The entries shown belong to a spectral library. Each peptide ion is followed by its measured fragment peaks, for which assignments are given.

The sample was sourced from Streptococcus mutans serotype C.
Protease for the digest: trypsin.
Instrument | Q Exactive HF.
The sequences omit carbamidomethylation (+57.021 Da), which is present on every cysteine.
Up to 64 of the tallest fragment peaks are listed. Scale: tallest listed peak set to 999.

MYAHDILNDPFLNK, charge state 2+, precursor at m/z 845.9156
120.081	87	immonium F
129.102	664	y1-H2O
130.086	101	y1-NH3
136.076	663	immonium Y
147.113	152	y1
175.118	100	?
201.123	91	?
209.103	139	int. AH
216.777	317	?
216.803	250	?
226.118	121	?
245.128	157	int. PF
253.093	285	int. HD
254.150	122	?
261.155	473	y2
267.115	165	a2
324.129	138	int. AHD
374.238	276	y3
466.277	109	?
473.240	111	int. DPFL
475.211	108	a4
480.915	80	?
503.208	140	b4
618.232	500	b5
618.359	999	y5
663.347	280	y11^2
703.326	95	a6
708.329	280	?
731.312	291	b6
779.363	100	?
960.518	88	y8
1056.442	106	b9-NH3
1073.443	563	?
1074.491	122	?
1188.623	230	y10
1317.609	120	b11
ID confidence: near certain